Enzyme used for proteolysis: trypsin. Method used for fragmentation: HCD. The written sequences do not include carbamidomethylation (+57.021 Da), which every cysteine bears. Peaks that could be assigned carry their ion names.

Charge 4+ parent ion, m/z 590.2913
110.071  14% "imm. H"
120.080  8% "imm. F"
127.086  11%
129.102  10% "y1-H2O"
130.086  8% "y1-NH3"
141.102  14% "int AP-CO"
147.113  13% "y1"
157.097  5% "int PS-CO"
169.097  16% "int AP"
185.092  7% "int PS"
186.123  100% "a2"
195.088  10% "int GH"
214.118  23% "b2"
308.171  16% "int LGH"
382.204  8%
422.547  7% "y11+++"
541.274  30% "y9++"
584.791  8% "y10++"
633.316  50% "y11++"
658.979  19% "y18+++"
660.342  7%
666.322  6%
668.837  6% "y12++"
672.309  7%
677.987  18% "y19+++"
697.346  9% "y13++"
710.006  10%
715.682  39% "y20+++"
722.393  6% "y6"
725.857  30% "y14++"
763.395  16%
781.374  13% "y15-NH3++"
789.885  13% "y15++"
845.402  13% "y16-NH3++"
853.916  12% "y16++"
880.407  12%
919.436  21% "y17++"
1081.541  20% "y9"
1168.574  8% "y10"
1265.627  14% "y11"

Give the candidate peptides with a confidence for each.
NVLGHMQQGGAPSPFDRNFGTK
Assignment confidence: 99%

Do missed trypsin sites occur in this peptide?
Cleavage did not occur after R17; the total is 1.

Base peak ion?
That peak, m/z 186.123, is a2: the first 2 residues (NV), charge 1+, minus CO.

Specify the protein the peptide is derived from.
ATP-dependent 6-phosphofructokinase, platelet type (PFKP, Q01813, Homo sapiens), residues 667 to 688 (other genes whose proteins hold it: 1).

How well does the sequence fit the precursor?
m/z (calc) = 590.2907; error = +1.1 ppm.